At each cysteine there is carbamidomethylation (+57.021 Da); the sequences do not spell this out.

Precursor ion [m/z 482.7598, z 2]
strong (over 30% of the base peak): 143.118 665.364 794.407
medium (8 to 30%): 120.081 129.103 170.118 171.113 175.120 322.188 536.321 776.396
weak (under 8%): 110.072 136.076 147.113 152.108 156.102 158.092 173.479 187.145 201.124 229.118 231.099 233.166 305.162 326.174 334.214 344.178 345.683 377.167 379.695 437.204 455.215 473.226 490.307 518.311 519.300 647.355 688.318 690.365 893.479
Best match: AVEEK(hib)FR
Estimated probability: 0.90
Modified residues: hydroxyisobutyrylation on K5; Theoretical neutral mass: 963.5025 Da; Explained intensity: 81%; Cleavages seen: 6 of 6; Source protein: Spectrin beta chain (Sptbn2, Q68FG2); Protein positions: 1465-1471; Organism: Mus musculus; Precursor neutral mass: 963.505 Da; Order not fixed by the main ion series: none
Ions assigned: 175.12 (y1); 322.19 (y2); 536.32 (y3); 665.36 (y4); 794.41 (y5); 893.48 (y6); 171.11 (b2); 158.09 (y1-NH3); 305.16 (y2-NH3); 518.31 (y3-H2O); 519.30 (y3-NH3); 647.36 (y4-H2O); 776.40 (y5-H2O); 143.12 (a2); 201.12 (internal-VE-CO); 229.12 (internal-VE); 455.22 (internal-EEK(hib)-H2O); 473.23 (internal-EEK(hib)); 120.08 (imm(F))

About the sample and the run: Species of origin: Mus musculus. Proteins were subjected to digestion with trypsin. The fragmentation method was HCD, and the measurements were made on Q Exactive Plus.